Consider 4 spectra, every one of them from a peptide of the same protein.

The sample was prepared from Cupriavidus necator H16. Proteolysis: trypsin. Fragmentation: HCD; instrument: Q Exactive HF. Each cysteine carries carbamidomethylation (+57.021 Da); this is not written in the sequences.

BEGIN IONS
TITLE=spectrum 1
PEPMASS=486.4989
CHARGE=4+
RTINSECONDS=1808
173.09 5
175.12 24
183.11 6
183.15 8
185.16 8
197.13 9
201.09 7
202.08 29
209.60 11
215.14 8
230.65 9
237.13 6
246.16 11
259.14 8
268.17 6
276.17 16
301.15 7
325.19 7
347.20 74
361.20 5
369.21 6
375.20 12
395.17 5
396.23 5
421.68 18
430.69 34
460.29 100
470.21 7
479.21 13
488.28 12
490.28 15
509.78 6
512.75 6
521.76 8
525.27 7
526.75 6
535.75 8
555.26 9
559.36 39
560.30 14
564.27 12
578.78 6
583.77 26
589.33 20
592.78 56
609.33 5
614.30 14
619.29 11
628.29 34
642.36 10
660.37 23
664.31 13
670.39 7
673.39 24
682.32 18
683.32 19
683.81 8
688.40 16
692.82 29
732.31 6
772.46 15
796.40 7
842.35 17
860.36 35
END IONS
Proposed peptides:
1) EGGHDVHGAPLGGAEVLATR, 0.99
Annotated peaks: internal AT 173.09, y1+ 175.12, internal AE 201.09, y4++ 230.65, internal VH 237.13, y2-NH3+ 259.14, internal PLG 268.17, y2+ 276.17, internal PLGG 325.19, y3+ 347.20, b8++ 395.17, internal PLGGA 396.23, b9-H2O++ 421.68, b9++ 430.69, y4+ 460.29, b10-H2O++ 470.21, b10++ 479.21, internal PLGGAE 525.27, b11-H2O++ 526.75, b11++ 535.75, b12-H2O++ 555.26, y5+ 559.36, b12++ 564.27, b13-H2O++ 583.77, b13++ 592.78, b14-H2O++ 619.29, b14++ 628.29, y6-H2O+ 670.39, b15-H2O++ 683.81, y6+ 688.40, b15++ 692.82, b7+ 732.31, b9-H2O+ 842.35, b9+ 860.36

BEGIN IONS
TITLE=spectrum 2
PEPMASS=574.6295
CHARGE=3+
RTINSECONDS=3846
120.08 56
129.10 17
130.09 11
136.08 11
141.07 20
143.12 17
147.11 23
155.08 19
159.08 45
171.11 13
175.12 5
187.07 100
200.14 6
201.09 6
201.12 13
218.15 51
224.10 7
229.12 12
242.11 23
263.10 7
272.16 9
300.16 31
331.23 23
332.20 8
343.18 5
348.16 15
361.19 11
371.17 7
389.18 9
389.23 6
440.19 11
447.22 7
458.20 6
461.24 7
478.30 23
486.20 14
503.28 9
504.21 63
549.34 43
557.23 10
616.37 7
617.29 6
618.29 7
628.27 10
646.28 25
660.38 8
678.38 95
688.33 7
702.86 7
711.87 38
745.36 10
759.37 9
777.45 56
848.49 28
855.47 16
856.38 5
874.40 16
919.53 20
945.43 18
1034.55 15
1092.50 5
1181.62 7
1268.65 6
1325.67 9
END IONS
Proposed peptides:
1) GELPGSFDAAVEAFIAK, 0.99
Annotated peaks: imm(F) 120.08, y1-H2O+ 129.10, y1-NH3+ 130.09, internal AV-CO 143.12, y1+ 147.11, internal PG 155.08, a2+ 159.08, internal AV 171.11, b2+ 187.07, y2-H2O+ 200.14, internal EA 201.09, y2-NH3+ 201.12, y2+ 218.15, internal PGS-H2O 224.10, internal VE 229.12, internal PGS 242.11, internal FD 263.10, a3+ 272.16, b3+ 300.16, y3+ 331.23, internal AFI 332.20, internal EAF 348.16, internal PGSF 389.18, y7++ 389.23, internal VEAF 447.22, internal EAFI 461.24, y4+ 478.30, internal PGSFD 504.21, y5+ 549.34, y6-H2O+ 660.38, y6+ 678.38, b7+ 688.33, y14-H2O++ 702.86, y14++ 711.87, y7+ 777.45, y8+ 848.49, b9-H2O+ 856.38, b9+ 874.40, y9+ 919.53, b10+ 945.43, y10+ 1034.55, y11+ 1181.62, y12+ 1268.65, y13+ 1325.67

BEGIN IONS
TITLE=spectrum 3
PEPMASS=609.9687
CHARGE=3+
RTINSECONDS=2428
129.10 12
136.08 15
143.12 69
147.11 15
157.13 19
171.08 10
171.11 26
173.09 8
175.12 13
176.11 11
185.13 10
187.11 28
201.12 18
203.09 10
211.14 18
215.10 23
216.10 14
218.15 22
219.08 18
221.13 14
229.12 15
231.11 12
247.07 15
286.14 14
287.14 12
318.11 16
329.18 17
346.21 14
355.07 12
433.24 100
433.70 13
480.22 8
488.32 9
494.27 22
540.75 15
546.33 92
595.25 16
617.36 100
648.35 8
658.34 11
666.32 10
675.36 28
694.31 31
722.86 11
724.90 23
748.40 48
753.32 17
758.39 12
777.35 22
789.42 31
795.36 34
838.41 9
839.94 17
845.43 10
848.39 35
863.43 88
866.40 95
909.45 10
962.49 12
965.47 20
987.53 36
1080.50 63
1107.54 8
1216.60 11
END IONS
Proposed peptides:
1) GIDGHDVTAVDMAISQAK, 0.99
Annotated peaks: y1-H2O+ 129.10, a2+ 143.12, y1+ 147.11, internal AI-CO 157.13, b2+ 171.11, internal TA 173.09, internal AI 185.13, internal DV-CO 187.11, y2-NH3+ 201.12, internal MA 203.09, internal DV 215.10, internal SQ 216.10, y2+ 218.15, internal DM-CO 219.08, internal ID 229.12, internal DM 247.07, b3+ 286.14, internal SQA 287.14, internal DMA 318.11, y3-NH3+ 329.18, y3+ 346.21, y4+ 433.24, b9++ 433.70, b5+ 480.22, b11++ 540.75, y5+ 546.33, b6+ 595.25, y6+ 617.36, a7+ 666.32, b7+ 694.31, y7+ 748.40, b8-H2O+ 777.35, b8+ 795.36, a9+ 838.41, b9-H2O+ 848.39, y8+ 863.43, b9+ 866.40, y9+ 962.49, b10+ 965.47, b11+ 1080.50

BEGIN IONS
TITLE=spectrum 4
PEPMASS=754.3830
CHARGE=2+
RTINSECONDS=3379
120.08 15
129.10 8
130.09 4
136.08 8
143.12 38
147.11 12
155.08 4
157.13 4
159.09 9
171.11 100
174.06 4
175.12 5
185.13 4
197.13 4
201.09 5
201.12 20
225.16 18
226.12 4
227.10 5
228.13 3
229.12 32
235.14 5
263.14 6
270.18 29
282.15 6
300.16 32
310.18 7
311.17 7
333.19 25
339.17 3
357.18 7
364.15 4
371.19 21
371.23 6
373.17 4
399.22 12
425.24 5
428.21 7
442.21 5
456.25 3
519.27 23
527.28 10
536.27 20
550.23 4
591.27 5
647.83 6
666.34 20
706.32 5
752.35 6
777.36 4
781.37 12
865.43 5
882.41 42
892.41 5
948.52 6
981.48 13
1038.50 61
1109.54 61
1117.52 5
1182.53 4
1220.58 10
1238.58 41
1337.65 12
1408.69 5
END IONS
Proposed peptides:
1) VAVEAGVTDFWWK, 0.99
Annotated peaks: imm(F) 120.08, y1-H2O+ 129.10, y1-NH3+ 130.09, a2+ 143.12, y1+ 147.11, imm(W) 159.09, b2+ 171.11, internal EA 201.09, internal VT 201.12, internal AGV 228.13, internal VE 229.12, b3+ 270.18, internal AVE-H2O 282.15, internal AVE 300.16, y2+ 333.19, internal VEAG 357.18, internal TDF 364.15, internal AVEA 371.19, a4+ 371.23, internal WW 373.17, b4+ 399.22, y3+ 519.27, b6+ 527.28, internal TDFW 550.23, y4+ 666.34, y5+ 781.37, y6+ 882.41, y7+ 981.48, y8+ 1038.50, y9+ 1109.54, y10-H2O+ 1220.58, y10+ 1238.58, y11+ 1337.65, y12+ 1408.69

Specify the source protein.
Transketolase (tktA, Q0K6Z9).

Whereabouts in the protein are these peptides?
GIDGHDVTAVDMAISQAK (228-245), EGGHDVHGAPLGGAEVLATR (267-286), GELPGSFDAAVEAFIAK (343-359), VAVEAGVTDFWWK (624-636).

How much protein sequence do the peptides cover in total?
The sequence coverage is 68 of 677 residues, equal to 10%.